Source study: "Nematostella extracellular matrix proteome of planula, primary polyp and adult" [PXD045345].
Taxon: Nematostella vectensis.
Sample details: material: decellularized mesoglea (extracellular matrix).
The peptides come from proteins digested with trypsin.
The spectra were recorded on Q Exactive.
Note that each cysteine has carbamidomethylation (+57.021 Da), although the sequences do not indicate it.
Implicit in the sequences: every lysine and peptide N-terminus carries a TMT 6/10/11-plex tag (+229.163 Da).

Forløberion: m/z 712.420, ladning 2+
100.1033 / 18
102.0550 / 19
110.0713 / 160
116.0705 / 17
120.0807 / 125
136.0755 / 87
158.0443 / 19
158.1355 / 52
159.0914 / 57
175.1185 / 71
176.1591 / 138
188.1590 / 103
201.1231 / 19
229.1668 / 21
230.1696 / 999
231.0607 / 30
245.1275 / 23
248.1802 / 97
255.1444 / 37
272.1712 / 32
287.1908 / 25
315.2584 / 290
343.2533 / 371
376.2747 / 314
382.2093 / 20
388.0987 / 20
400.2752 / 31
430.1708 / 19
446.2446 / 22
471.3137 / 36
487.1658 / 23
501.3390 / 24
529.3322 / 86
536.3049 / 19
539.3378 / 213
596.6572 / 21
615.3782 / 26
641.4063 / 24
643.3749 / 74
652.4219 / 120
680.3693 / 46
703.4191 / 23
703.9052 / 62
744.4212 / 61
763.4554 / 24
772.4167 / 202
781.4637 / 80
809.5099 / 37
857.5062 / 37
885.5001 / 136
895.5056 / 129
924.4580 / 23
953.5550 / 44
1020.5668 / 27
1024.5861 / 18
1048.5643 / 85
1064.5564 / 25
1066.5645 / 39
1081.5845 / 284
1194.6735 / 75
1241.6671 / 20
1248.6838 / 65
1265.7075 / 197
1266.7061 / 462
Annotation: y1 = 376.2747; y2 = 539.3378; y3 = 652.4219; y4 = 781.4637; y5 = 895.5056; y6 = 1081.5845; b1 = 343.2533; b2 = 529.3322; b3 = 643.3749; b4 = 772.4167; b5 = 885.5001; b6 = 1048.5643; y4-H2O = 763.4554; y6-NH3 = 1064.5564; a1 = 315.2584; a2 = 501.3390; a3 = 615.3782; a4 = 744.4212; a5 = 857.5062; a6 = 1020.5668; precursor-H2O++ = 703.4191; precursor-NH3++ = 703.9052; internal WNE = 430.1708; Imm-E = 102.0550; Imm-Y = 136.0755; Imm-W = 159.0914; cleaved tag = 230.1696
Best hit: IWNELYK
Match confidence: high
Explained intensity: 63%; Backbone bonds with an ion: 6 of 6; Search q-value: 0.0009; Protein: Nucleolar GTP-binding protein 2 (NEMVEDRAFT_v1g104439, A7S4K1); Species: Nematostella vectensis